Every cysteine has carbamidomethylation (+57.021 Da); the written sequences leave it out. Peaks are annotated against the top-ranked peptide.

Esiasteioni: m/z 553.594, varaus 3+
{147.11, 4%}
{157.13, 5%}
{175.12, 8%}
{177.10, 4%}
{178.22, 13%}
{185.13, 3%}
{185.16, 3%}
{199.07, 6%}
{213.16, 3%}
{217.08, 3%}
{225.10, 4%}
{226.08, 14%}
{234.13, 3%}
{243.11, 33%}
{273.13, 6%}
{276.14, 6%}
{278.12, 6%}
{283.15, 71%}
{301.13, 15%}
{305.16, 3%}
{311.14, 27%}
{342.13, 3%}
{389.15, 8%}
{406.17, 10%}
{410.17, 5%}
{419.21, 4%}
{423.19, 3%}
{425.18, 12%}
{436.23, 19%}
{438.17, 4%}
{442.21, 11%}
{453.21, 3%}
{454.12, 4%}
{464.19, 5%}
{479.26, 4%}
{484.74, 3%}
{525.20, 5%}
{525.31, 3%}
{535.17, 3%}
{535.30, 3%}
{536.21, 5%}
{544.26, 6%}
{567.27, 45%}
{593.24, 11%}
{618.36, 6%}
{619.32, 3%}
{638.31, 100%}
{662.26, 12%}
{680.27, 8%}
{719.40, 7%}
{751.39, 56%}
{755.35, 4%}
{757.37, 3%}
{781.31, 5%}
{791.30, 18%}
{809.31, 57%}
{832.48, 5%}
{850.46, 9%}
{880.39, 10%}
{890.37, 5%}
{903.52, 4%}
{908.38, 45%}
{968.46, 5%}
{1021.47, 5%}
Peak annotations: 175.12 (y1) | 436.23 (y3) | 567.27 (y4) | 638.31 (y5) | 751.39 (y6) | 850.46 (y7) | 301.13 (b2) | 464.19 (b3) | 593.24 (b4) | 680.27 (b5) | 809.31 (b6) | 908.38 (b7) | 1021.47 (b8) | 305.16 (y2-NH3) | 419.21 (y3-NH3) | 662.26 (b5-H2O) | 791.30 (b6-H2O) | 890.37 (b7-H2O) | 273.13 (a2) | 781.31 (a6) | 880.39 (a7) | 157.13 (int(LA-CO)) | 185.13 (int(LA)) | 185.16 (int(VL-CO)) | 199.07 (int(ES-H2O)) | 213.16 (int(VL)) | 217.08 (int(ES))
Candidate sequences:
- HYYESEVLAMNFR	secure, 99%
PTMs: none
Elemental formula: C75H107N19O22S
Share of listed intensity explained: 60%
Stretches of unproven order: H1-Y2, N11-F12

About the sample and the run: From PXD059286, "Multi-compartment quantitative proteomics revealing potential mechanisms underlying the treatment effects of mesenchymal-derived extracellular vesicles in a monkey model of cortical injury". The analysed material came from Macaca mulatta. Digest: trypsin. Data were collected with HCD fragmentation on Orbitrap Fusion Lumos.